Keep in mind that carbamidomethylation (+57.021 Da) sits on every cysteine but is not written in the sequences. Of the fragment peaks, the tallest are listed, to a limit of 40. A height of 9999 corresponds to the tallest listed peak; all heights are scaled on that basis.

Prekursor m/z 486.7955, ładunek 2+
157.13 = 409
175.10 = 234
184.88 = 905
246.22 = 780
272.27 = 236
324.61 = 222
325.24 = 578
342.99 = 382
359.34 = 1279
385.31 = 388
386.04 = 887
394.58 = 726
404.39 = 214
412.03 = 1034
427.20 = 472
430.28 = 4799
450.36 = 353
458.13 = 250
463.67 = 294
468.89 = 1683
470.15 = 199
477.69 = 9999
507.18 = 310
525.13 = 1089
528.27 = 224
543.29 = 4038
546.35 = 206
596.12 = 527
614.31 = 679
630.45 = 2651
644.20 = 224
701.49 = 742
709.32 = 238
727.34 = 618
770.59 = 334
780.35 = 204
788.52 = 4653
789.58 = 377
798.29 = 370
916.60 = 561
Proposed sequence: ALSASLALAR, 99%
PTMs: none | Chemical formula: C42H77N13O13 | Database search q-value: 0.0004 | Protein match: Major ampullate spidroin 3B variant 3 (MaSp3B3, A0A8X6WIM3) | Location: 2713-2722 | Observed mass: 971.576 Da | Stretches of unproven order: A1-L2, S5-A7
Assignments: 175.10: y1, 184.88: b2, 246.22: y2, 325.24: b4-H2O, 359.34: y3, 386.04: y8-H2O^2, 412.03: b5-H2O or y4-H2O, 430.28: y4 or b5, 477.69: precursor-H2O^2, 525.13: b6-H2O, 543.29: y5 or b6, 614.31: b7, 630.45: y6, 701.49: y7, 709.32: b8-H2O, 727.34: b8, 780.35: b9-H2O, 788.52: y8, 789.58: y8+i, 798.29: b9

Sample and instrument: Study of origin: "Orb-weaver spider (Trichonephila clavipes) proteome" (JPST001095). Organism of origin: Trichonephila clavipes. Experimental condition: material: dragline silk. Enzyme: trypsin. The mass spectrometer used for acquisition was LTQ Orbitrap. Fragments were measured at unit resolution, so match them within 0.5 m/z.